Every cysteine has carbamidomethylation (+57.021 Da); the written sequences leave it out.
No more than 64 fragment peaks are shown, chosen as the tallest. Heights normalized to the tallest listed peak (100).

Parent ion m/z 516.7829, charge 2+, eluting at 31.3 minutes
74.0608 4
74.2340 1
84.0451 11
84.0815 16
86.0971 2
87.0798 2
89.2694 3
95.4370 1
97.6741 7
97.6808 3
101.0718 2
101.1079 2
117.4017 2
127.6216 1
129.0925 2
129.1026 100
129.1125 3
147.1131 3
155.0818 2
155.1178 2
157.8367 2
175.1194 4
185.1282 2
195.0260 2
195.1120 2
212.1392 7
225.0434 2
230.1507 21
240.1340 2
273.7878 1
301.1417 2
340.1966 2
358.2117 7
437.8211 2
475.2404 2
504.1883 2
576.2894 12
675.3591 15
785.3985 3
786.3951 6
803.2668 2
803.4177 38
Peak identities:
- y1, 175.1194
- y3, 475.2404
- y4, 576.2894
- y5, 675.3591
- y6, 803.4177
- b2, 230.1507
- b3, 358.2117
- y6-NH3, 786.3951
- b2-H2O, 212.1392
- b3-H2O, 340.1966
- a1, 74.0608
- immonium Q-NH3, 84.0451
- immonium K-NH3, 84.0815
- immonium Q, 101.0718
- immonium K, 101.1079
- immonium R, 129.1125
Best hit: TKQVTNWR
Estimated confidence: 0.99
Other possibilities: none
Modified residues: none
Chemical formula: C45H73N15O13
Theoretical neutral mass: 1031.5512 Da
Share of listed intensity explained: 50%
Bonds covered: 5 of 7
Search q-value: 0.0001
Protein: Uncharacterized protein (LtaPh_1612200, A0A640KCQ4)
Residues: 506-513
Species: Leishmania tarentolae
Order taken from the database: T1-K2, N6-W7

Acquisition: Species in the dataset: Leishmania tarentolae and Trypanosoma cruzi cruzi. Proteins were cut into peptides with trypsin. Mass spectrometer Q Exactive, fragmentation HCD.